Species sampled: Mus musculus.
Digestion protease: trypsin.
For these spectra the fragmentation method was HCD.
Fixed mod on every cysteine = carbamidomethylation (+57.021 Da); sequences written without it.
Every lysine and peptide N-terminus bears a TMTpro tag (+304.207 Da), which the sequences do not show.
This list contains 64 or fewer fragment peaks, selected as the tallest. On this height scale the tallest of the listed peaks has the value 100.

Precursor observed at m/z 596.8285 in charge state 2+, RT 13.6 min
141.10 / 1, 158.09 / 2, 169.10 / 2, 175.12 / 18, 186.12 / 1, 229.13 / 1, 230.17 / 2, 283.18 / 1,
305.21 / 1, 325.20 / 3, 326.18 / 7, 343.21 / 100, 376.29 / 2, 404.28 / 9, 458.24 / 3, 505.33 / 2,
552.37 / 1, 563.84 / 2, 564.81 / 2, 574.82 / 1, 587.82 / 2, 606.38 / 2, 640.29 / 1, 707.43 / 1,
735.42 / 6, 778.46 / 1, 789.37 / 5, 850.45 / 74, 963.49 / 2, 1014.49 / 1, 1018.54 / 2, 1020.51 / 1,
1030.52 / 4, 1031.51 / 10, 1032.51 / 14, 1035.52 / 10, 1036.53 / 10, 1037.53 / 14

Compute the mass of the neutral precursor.
1191.642 Da. Working: subtract the proton mass 1.00728 from the m/z, then multiply by 2.

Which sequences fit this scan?
VTTEDPAR
ID confidence: almost certain

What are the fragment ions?
141.10 [internal-PA-CO], 158.09 [y1-NH3], 169.10 [internal-PA], 175.12 [y1], 229.13 [y2-NH3], 305.21 [cleaved tag], 325.20 [y3-H2O], 326.18 [y3-NH3], 343.21 [y3], 376.29 [a1], 404.28 [b1], 458.24 [y4], 505.33 [b2], 587.82 [parent-H2O++], 606.38 [b3], 707.43 [a4], 735.42 [b4], 789.37 [y7], 850.45 [b5], 1018.54 [b7]

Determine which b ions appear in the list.
b1, b2, b3, b4, b5 and b7.